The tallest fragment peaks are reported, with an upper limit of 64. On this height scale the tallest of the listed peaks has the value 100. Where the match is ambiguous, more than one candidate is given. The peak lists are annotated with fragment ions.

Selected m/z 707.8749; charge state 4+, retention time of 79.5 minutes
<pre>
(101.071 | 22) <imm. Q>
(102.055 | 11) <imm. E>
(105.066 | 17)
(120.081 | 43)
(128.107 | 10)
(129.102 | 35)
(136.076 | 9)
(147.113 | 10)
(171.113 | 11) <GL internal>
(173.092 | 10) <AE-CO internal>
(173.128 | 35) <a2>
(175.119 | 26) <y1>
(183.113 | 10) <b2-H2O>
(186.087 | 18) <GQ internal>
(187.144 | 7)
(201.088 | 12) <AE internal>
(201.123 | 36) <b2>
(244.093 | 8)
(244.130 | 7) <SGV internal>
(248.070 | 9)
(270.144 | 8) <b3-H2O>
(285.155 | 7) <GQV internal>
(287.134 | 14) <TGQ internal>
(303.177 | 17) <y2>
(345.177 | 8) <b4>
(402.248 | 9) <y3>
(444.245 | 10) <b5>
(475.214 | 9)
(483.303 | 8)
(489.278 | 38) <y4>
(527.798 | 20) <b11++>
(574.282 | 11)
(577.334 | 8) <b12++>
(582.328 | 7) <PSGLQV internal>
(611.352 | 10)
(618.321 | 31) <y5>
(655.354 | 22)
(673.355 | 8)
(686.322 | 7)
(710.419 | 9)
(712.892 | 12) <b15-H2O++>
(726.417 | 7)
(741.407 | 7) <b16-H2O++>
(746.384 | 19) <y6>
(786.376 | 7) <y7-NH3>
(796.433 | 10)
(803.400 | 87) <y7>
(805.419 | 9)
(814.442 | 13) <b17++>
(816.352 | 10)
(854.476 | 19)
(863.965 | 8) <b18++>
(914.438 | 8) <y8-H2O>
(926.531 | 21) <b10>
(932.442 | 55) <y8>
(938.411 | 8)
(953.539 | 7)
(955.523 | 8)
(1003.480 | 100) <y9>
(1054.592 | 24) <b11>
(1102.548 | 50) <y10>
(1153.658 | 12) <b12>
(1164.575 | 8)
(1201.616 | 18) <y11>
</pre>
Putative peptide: VTSGVKPSGLQVSTTGQVVAEGQESVQR
Match confidence: 99%
Mods: none; Formula: C118H202N36O44; Calculated mass: 2827.4676 Da; Explained intensity: 72%; Bond coverage: 17 of 27; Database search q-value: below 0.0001; From protein: Periaxin (Prx, O55103); Location: 1058-1085; Organism: Mus musculus; Precursor neutral mass: 2827.470 Da

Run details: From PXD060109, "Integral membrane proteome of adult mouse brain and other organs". The sample was obtained from Mus musculus. Sample conditions: genotype: wild type; material: skeletal muscle; extract: integral membrane fraction (carbonate-extracted); time: adult. Cleavage enzyme: trypsin.